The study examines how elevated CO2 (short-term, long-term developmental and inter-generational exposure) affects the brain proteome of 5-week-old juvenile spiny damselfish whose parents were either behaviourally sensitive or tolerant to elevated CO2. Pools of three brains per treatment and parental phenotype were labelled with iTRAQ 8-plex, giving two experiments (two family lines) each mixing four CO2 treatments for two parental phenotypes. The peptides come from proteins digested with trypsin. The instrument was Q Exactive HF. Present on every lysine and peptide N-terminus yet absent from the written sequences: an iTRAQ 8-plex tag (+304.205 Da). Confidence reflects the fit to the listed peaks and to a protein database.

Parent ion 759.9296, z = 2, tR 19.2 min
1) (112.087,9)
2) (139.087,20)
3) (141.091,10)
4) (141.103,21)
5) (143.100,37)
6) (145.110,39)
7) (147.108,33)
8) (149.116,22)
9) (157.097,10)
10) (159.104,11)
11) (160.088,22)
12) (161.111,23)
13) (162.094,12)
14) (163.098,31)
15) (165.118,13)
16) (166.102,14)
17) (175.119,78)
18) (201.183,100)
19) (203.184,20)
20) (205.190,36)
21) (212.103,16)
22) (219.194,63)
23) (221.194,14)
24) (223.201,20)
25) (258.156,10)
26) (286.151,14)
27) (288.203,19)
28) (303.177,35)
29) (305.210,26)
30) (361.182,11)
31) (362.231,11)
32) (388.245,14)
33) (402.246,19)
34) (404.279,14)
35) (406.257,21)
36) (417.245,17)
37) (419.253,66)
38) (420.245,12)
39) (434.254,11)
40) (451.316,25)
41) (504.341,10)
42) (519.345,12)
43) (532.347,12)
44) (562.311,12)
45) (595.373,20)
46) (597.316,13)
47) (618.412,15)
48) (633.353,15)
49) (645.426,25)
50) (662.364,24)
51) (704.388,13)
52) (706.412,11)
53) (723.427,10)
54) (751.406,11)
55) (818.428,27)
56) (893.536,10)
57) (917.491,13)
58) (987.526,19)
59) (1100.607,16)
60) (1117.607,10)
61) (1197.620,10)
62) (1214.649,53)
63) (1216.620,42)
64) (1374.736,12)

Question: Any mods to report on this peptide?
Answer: None.

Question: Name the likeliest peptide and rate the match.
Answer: NLTQNLEVQR (almost certain, 99%)

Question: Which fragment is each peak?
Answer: 175.119 = y1, 419.253 = b1, 303.177 = y2, 305.210 = whole tag, 987.526 = y8, 402.246 = y3, 1100.607 = y9, 286.151 = y2-17, 532.347 = b2, 751.406 = prec-17^2, 504.341 = a2, 1117.607 = b7, 112.087 = imm R-17
Likely also present: GAEAANVTGPGGVAVQGSK, charge 3, m/z 760.09; its peaks: 451.316 = y1, 562.311 = b3, 595.373 = y3, 633.353 = b4, 704.388 = b5, 723.427 = y4, 818.428 = b6, 893.536 = y6